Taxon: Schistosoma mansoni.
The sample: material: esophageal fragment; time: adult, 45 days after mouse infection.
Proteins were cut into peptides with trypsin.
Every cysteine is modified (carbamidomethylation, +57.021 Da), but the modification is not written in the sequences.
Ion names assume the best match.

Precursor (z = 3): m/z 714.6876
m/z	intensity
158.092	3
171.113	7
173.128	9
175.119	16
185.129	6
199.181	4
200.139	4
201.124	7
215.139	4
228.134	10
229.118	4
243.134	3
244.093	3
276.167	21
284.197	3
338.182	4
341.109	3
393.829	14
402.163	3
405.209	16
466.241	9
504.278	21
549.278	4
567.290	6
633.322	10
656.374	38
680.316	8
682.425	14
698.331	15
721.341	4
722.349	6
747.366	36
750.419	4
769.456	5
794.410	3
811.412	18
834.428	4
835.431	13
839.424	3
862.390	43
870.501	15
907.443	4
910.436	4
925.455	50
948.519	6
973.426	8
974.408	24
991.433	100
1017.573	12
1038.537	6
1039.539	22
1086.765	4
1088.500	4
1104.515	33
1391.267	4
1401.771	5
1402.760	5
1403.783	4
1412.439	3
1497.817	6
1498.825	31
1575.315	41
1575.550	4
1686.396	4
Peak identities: 991.433: y8, 925.455: b8, 862.390: y7, 747.366: y6, 1104.515: y9, 974.408: y8-NH3, 504.278: y4, 276.167: y2, 811.412: b7, 175.119: y1, 405.209: y3, 698.331: b6, 228.134: internal LN, 633.322: y5, 466.241: b4, 173.128: a2, 680.316: b6-H2O, 973.426: y8-H2O, 201.124: b2, 567.290: b5, 1038.537: b9, 338.182: b3, 549.278: b5-H2O, 229.118: internal EV, 200.139: internal LN-CO, 907.443: b8-H2O, 215.139: internal LE-CO, 158.092: y1-NH3, 243.134: internal LE, 244.093: internal NE
Leading candidate: SLHQTMLNLLEDNEVETR [99%]
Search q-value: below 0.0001 | Protein: Serine/threonine-protein phosphatase 4 regulatory subunit 4-like (A0A5K4F325) | Measured neutral mass: 2141.041 Da | Residues whose order the peaks leave open: S1-L2